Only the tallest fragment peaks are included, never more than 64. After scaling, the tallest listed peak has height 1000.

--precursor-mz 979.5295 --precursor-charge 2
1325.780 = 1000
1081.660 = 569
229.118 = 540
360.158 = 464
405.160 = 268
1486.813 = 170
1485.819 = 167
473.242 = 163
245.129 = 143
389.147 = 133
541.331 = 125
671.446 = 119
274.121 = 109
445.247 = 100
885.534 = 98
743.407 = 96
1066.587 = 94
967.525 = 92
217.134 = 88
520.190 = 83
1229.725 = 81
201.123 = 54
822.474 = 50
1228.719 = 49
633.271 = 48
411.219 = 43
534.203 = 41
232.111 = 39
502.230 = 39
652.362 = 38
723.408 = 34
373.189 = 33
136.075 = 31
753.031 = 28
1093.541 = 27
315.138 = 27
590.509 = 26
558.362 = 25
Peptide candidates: {"VEMLC(cam)PFPVVDLQAVLK": "99%"}
Monoisotopic mass: 1957.0417 Da | Share of listed intensity explained: 82% | Bonds covered: 9 of 16 | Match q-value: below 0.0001 | From protein: Probable 2-oxoadipate dehydrogenase complex component E1 homolog (ogdh-2, Q23629) | Protein's organism: Caenorhabditis elegans | Observed mass: 1957.044 Da | Order not fixed by the main ion series: V1-E2, P8-V9, V10-D11, Q13-K17
Annotated peaks:
a2: 201.12
b2: 229.12
internal-ML: 245.13
internal-LC(cam): 274.12
b3: 360.16
internal-MLC(cam): 405.16
a4: 445.25
b4: 473.24
internal-EMLC(cam): 534.20
y10²⁺: 541.33
y5: 558.36
b5: 633.27
internal-PVVDLQ: 652.36
y6: 671.45
y13²⁺: 743.41
y8: 885.53
y10: 1081.66
y11: 1228.72
y12: 1325.78
y13: 1485.82
y13 M+1: 1486.81

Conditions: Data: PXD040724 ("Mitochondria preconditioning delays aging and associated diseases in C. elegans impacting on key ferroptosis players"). The sample is from Caenorhabditis elegans. Experimental condition: material: whole worms; extract: tryptic digest of worm lysate. The peptides result from digestion with trypsin. Tandem mass spectra were obtained on Q Exactive.